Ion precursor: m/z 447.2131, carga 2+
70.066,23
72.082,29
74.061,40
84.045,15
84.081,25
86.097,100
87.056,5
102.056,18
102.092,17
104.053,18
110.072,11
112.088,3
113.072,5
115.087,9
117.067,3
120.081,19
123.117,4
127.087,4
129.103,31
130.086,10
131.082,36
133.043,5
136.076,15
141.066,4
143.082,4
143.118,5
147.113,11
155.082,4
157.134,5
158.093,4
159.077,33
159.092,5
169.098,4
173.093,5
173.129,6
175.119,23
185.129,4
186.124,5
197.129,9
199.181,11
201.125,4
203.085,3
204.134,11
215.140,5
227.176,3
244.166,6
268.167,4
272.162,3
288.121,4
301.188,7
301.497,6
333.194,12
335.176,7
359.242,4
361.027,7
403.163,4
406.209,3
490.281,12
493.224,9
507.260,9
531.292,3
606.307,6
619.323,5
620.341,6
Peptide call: TGELC[Carbamidomethyl]WK (secure, 99%)
Modified residues: carbamidomethylation on C5
Precursor error: +0.4 ppm
Explained intensity: 50%
Protein's organism: Streptomyces peucetius
Precursor neutral mass: 892.412 Da
Order taken from the database: T1-G2
Assignments:
- y1, 147.11
- y2, 333.19
- y3, 493.22
- y4, 606.31
- b2, 159.08
- b3, 288.12
- y1-H2O, 129.10
- y1-NH3, 130.09
- b2-H2O, 141.07
- a1, 74.06
- a2, 131.08
- int(ELC[Carbamidomethyl]), 403.16
- E-H2O immonium, 84.05
- K-NH3 immonium, 84.08
- L/I immonium, 86.10
- E immonium, 102.06
- C(cam) immonium, 133.04
- W immonium, 159.09

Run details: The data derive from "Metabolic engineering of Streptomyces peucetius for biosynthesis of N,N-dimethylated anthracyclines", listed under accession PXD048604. Taxon: Streptomyces peucetius subsp. caesius. Proteins were subjected to digestion with trypsin. Fragmentation: HCD; instrument: Q Exactive HF.